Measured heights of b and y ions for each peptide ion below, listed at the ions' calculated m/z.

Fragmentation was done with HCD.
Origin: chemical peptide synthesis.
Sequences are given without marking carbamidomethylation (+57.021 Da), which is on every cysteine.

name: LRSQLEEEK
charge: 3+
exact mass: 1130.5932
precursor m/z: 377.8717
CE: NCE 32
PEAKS
    147.1128=45 [y1]
    270.1924=21 [b2]
    276.1554=35 [y2]
    357.2245=20 [b3]
    388.1953=9 [y6++]
    405.1980=15 [y3]
    485.2831=100 [b4]
    509.7618=5 [y8++]
    534.2406=39 [y4]
    598.3671=11 [b5]
    647.3246=10 [y5]
    727.4097=2 [b6]
$$$$

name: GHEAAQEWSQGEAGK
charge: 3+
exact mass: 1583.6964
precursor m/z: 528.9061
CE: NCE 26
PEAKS
    147.1128=2 [y1]
    195.0876=7 [b2]
    204.1343=8 [y2]
    233.6059=1 [b5++]
    275.1714=12 [y3]
    295.1506=3 [y6++]
    297.6352=9 [b6++]
    324.1302=6 [b3]
    338.6667=10 [y7++]
    362.1565=9 [b7++]
    395.1674=9 [b4]
    404.2140=3 [y4]
    431.7063=13 [y8++]
    455.1961=10 [b8++]
    461.2354=38 [y5]
    466.2045=25 [b5]
    498.7121=6 [b9++]
    589.2940=26 [y6]
    594.2631=31 [b6]
    676.3260=100 [y7]
    723.3057=70 [b7]
    862.4053=28 [y8]
    909.3849=7 [b8]
    991.4479=9 [y9]
    996.4170=2 [b9]
$$$$

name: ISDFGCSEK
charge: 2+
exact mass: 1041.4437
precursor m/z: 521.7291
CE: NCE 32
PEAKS
    147.1128=4 [y1]
    201.1234=19 [b2]
    276.1554=3 [y2]
    316.1503=6 [b3]
    363.1874=7 [y3]
    364.1576=1 [y6++]
    523.2181=5 [y4]
    580.2396=23 [y5]
    727.3079=34 [y6]
    842.3349=52 [y7]
    929.3669=100 [y8]
$$$$

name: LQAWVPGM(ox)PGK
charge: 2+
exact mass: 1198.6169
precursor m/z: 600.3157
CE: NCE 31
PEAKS
    147.1128=3 [y1]
    204.1343=2 [y2]
    242.1499=54 [b2]
    301.1870=20 [y3]
    313.1870=29 [b3]
    448.2224=2 [y4]
    499.2664=6 [b4]
    505.2439=3 [y5]
    598.3348=4 [b5]
    602.2966=100 [y6]
    701.3651=22 [y7]
    887.4444=12 [y8]
    958.4815=27 [y9]
$$$$

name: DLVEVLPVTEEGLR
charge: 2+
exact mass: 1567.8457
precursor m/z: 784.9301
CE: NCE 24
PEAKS
    229.1183=22 [b2]
    328.1867=19 [b3]
    345.2245=1 [y3]
    450.7429=3 [y8++]
    457.2293=27 [b4]
    474.2671=1 [y4]
    507.2849=2 [y9++]
    556.2977=34 [b5]
    603.3097=1 [y5]
    669.3818=15 [b6]
    670.8746=2 [y12++]
    704.3574=3 [y6]
    803.4258=2 [y7]
    900.4785=100 [y8]
    1013.5626=34 [y9]
    1112.6310=13 [y10]
    1241.6736=16 [y11]
    1340.7421=2 [y12]
$$$$

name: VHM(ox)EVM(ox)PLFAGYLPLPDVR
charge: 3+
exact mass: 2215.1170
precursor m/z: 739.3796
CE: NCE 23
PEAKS
    274.1874=5 [y2]
    348.7056=13 [y6++]
    380.1618=3 [b6++]
    405.2476=6 [y7++]
    428.6882=4 [b7++]
    485.2303=11 [b8++]
    486.2671=7 [y4]
    558.7645=19 [b9++]
    594.2830=12 [b10++]
    599.3511=2 [y5]
    612.2810=2 [b5]
    622.7938=18 [b11++]
    696.4039=100 [y6]
    704.3254=33 [b12++]
    759.3164=9 [b6]
    760.8674=30 [b13++]
    809.4880=11 [y7]
    865.9359=2 [b15++]
    969.4532=5 [b8]
    972.5513=5 [y8]
    1029.5728=15 [y9]
    1100.6099=8 [y10]
    1116.5216=4 [b9]
    1187.5587=3 [b10]
    1244.5802=6 [b11]
    1247.6783=7 [y11]
    1407.6436=5 [b12]
    1520.7277=3 [b13]
$$$$

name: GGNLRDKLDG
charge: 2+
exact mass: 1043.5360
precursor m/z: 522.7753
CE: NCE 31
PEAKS
    115.0502=5 [b2]
    191.0663=27 [y2]
    229.0931=8 [b3]
    304.1503=12 [y3]
    371.2037=9 [b7++]
    408.7323=5 [y7++]
    427.7458=97 [b8++]
    485.2592=100 [b9++]
    494.2645=16 [y9++]
    498.2783=7 [b5]
    613.3052=12 [b6]
    703.3734=6 [y6]
    741.4002=53 [b7]
    854.4843=17 [b8]
$$$$

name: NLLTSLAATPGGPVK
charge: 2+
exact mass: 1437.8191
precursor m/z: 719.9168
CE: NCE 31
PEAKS
    147.1128=3 [y1]
    228.1343=51 [b2]
    341.2183=50 [b3]
    343.2340=6 [y3]
    400.2554=7 [y4]
    442.2660=10 [b4]
    457.2769=4 [y5]
    529.2980=3 [b5]
    554.3297=100 [y6]
    606.3533=3 [y13++]
    642.3821=3 [b6]
    655.3774=28 [y7]
    713.4192=3 [b7]
    726.4145=44 [y8]
    797.4516=75 [y9]
    910.5356=26 [y10]
    997.5677=44 [y11]
    1098.6154=66 [y12]
    1211.6995=22 [y13]
$$$$